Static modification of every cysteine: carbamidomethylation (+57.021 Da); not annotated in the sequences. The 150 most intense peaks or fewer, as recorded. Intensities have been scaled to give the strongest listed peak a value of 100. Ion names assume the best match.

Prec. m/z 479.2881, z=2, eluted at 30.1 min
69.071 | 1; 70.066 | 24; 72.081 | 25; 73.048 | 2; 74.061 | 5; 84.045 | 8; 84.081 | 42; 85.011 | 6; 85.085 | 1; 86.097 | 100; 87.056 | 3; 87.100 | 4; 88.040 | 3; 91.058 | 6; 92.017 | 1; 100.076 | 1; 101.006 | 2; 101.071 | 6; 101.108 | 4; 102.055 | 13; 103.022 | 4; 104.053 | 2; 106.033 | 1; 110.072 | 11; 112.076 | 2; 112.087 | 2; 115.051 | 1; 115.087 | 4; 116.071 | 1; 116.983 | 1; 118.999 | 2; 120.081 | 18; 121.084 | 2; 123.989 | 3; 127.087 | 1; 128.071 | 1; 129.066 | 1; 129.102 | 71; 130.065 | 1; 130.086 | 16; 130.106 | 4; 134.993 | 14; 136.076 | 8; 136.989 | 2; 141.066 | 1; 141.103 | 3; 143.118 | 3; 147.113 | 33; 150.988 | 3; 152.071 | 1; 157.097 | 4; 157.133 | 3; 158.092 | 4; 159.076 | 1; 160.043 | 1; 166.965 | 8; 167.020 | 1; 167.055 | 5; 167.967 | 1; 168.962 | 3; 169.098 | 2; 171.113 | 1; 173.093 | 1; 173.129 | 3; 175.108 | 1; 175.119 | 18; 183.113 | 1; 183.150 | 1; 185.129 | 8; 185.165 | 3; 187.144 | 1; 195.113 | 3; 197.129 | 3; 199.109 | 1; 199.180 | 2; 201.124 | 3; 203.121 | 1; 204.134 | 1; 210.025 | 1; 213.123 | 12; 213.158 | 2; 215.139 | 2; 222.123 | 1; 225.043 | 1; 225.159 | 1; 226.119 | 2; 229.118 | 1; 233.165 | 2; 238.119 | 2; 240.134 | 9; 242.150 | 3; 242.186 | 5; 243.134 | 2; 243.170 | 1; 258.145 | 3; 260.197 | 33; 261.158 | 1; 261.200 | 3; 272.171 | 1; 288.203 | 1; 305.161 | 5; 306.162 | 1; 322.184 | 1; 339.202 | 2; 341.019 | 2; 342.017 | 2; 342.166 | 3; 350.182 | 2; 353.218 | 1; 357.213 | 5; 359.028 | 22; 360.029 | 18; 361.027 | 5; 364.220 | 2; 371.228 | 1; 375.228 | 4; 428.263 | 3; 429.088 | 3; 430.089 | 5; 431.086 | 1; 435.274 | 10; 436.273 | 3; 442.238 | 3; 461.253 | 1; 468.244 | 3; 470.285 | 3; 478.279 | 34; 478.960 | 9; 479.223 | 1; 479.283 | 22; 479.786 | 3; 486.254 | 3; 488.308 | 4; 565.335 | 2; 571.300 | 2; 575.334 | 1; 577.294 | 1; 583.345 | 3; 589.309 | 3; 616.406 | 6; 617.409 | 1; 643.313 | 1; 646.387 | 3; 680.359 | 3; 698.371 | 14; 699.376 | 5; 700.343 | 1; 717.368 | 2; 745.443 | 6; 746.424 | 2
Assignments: 84.05 is immonium E-H2O | 84.08 is immonium K-NH3 | 85.09 is immonium K-NH3 isotope | 86.10 is immonium L/I | 87.10 is immonium L/I isotope | 88.04 is immonium D | 101.11 is immonium K | 102.06 is immonium E | 129.10 is y1-H2O | 130.09 is y1-NH3 | 130.11 is y1-H2O isotope | 147.11 is y1 | 185.13 is a2 | 195.11 is b2-H2O | 213.12 is b2 | 242.19 is y2-H2O | 243.17 is y2-NH3 | 260.20 is y2 | 261.20 is y2 isotope | 342.17 is b3 | 353.22 is LEK-H2O internal | 357.21 is y3-H2O | 364.22 is y6-H2O++ | 371.23 is LEK internal | 479.28 is parent++ | 479.79 is parent++ isotope | 486.25 is EKID internal | 488.31 is y4 | 565.34 is b5-H2O | 583.35 is b5 | 616.41 is y5 | 617.41 is y5 isotope | 680.36 is b6-H2O | 698.37 is b6 | 699.38 is b6 isotope | 745.44 is y6
Proposed sequence: [Formyl]-ALEKIDLK
Certainty: fairly high
Modifications: formylation on the N-terminus | Chemical formula: C43H76N10O14 | Monoisotopic mass: 956.5542 Da | Precursor error: +7.7 ppm | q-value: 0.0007 | From protein: Large ribosomal subunit protein uL3 (Rpl3, P27659) | Protein positions: 359-366 | Organism: Mus musculus | Order not shown by the fragments: A1-L2

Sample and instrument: Organism: Mus musculus. The study asks how the GPCR Gpr54, activated by kisspeptin-10 (Kp-10), controls Src kinase activity in osteoclasts. Gpr54 was immunoprecipitated from RAW264.7 macrophage lysates with or without 20 minutes of Kp-10 treatment, and co-precipitated proteins, especially phosphatases, were identified by label-free mass spectrometry. Conditions of this sample: strain: RAW264.7; material: macrophage cell line whole-cell lysate; time: 20 minutes; extract: anti-Gpr54 immunoprecipitation, on-bead tryptic digest. Proteins were subjected to digestion with trypsin. The instrument was Q Exactive, and the fragmentation method was HCD.